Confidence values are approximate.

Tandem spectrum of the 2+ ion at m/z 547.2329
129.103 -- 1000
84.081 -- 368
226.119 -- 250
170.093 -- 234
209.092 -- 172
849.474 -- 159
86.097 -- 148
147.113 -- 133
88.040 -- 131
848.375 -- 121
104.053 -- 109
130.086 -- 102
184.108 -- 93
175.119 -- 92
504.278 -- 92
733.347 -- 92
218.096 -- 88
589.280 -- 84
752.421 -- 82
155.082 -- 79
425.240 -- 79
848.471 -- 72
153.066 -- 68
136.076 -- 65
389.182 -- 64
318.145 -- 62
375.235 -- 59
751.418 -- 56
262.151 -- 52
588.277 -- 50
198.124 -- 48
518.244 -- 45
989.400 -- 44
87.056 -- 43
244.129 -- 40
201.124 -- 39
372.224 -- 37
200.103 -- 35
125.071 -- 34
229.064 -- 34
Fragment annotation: 86.10 -> L/I immonium, 87.06 -> a1, 88.04 -> D immonium, 104.05 -> M immonium, 175.12 -> y1, 218.10 -> a2, 229.06 -> b2-NH3, 244.13 -> y4-NH3++, 262.15 -> y2, 375.24 -> y3, 504.28 -> y4, 733.35 -> y6, 848.38 -> y7
Assignment: NMDNDELSR (confidence 0.99)
Chemical formula: C41H68N14O19S | Share of listed intensity explained: 24% | Bonds covered: 6 of 8 | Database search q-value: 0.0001 | Measured neutral mass: 1092.451 Da

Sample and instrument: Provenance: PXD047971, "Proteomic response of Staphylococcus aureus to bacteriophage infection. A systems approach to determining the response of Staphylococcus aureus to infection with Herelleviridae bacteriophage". The material is from Staphylococcus aureus. The study asks how a phage-resistant clinical Staphylococcus aureus strain of sequence type 239 responds to infection with a Herelleviridae phage. Exponential cultures were either infected with phage vB_SauM-515A1 at MOI 10 or left uninfected for 30 min, in three biological replicates, and analysed by proteomics alongside transcriptomics. Cells were lysed with lysostaphin and deoxycholate, reduced with TCEP, alkylated with chloroacetamide, precipitated with chloroform-methanol, digested with trypsin and desalted on C18. Analysis was by nanoLC reversed-phase C18 on a Q Exactive HF-X with nano-ESI. Sample details: strain: SA191REV (sequence type 239); material: cells; medium: LB. The digesting enzyme was trypsin.